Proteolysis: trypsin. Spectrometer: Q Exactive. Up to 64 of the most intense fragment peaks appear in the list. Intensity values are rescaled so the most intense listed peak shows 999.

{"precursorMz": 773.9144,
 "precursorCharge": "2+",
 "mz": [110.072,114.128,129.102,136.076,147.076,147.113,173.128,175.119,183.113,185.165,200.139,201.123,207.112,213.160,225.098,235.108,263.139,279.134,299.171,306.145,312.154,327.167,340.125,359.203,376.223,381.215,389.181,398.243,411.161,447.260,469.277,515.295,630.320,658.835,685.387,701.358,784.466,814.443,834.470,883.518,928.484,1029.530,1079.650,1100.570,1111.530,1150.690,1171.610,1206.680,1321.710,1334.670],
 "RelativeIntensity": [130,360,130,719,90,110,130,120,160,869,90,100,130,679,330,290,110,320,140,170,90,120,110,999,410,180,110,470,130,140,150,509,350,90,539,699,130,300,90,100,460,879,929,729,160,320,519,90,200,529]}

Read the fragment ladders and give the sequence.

A neutral mass of 1545.814 Da follows from the precursor at m/z 773.9144 with charge 2+.

The y ions, taken from the C-terminus, build up from water plus a proton (19.018):
y1 175.119: +156.101 = R
y3 359.203: +184.084 = possibly P + S
y? 515.295: +156.092 = possibly R, or G + V
y? 630.320: +115.025 = D
y? 701.358: +71.038 = A
y? 814.443: +113.085 = L/I
y? 928.484: +114.041 = N
y? 1029.530: +101.046 = T
y? 1100.570: +71.040 = A
y? 1171.610: +71.040 = A
y? 1334.670: +163.060 = Y
From the last y ion up to MH+: 212.15 = possibly L/I + V

b series, reading in from the N-terminus, initial value a proton (1.007):
b2 213.160: +212.153 = possibly L/I + V
b3 376.223: +163.063 = Y
b4 447.260: +71.037 = A

Result: [212.153]YAATNLAD[156.092][184.084]R, incomplete where a mass is shown. L is written for L/I.

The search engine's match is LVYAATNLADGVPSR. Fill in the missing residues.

LV accounts for the 212.153 gap (calc. 212.152).
GV accounts for the 156.092 gap (calc. 156.090).
PS accounts for the 184.084 gap (calc. 184.085).
The peptide's calculated mass is 1545.815 Da.

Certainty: 0.99
Fragment ions:
136.076: imm. Y
175.119: y1
185.165: a2
207.112: YA-CO internal
213.160: b2
235.108: YA internal
263.139: VY internal
299.171: NLA internal
306.145: YAA internal
359.203: y3
376.223: b3
447.260: b4
515.295: y5
630.320: y6
658.835: y13-H2O^2
701.358: y7
814.443: y8
928.484: y9
1029.530: y10
1100.570: y11
1171.610: y12
1334.670: y13